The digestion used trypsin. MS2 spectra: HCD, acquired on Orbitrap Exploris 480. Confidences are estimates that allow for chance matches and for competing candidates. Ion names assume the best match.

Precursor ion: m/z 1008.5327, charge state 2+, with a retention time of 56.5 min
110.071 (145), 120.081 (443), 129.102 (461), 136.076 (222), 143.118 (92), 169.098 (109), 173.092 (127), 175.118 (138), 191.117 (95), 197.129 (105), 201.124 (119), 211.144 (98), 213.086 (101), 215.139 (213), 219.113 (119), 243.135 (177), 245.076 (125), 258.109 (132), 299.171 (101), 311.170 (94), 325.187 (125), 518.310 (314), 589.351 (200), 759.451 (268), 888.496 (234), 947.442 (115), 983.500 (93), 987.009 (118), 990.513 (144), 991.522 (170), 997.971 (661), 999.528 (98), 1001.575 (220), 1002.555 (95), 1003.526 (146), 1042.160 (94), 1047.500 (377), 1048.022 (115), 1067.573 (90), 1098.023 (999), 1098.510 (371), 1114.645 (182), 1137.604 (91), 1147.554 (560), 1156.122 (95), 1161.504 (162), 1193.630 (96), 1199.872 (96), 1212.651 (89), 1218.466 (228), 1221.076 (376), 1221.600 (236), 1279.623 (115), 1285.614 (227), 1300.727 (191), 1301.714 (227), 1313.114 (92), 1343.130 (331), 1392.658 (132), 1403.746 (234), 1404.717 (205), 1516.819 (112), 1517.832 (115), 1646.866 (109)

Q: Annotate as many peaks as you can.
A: y1 at 175.118; y4 at 518.310; y5 at 589.351; y7 at 759.451; y8 at 888.496; y9 at 1001.575; y10 at 1114.645; y12 at 1300.727; y13 at 1403.746; y14 at 1516.819; b3 at 258.109; a2 at 173.092; precursor-H2O++ at 999.528; imm. F at 120.081; y14 13C at 1517.832

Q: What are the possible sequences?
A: {"EAGLELCGELLEGLAPVFR": "99%"}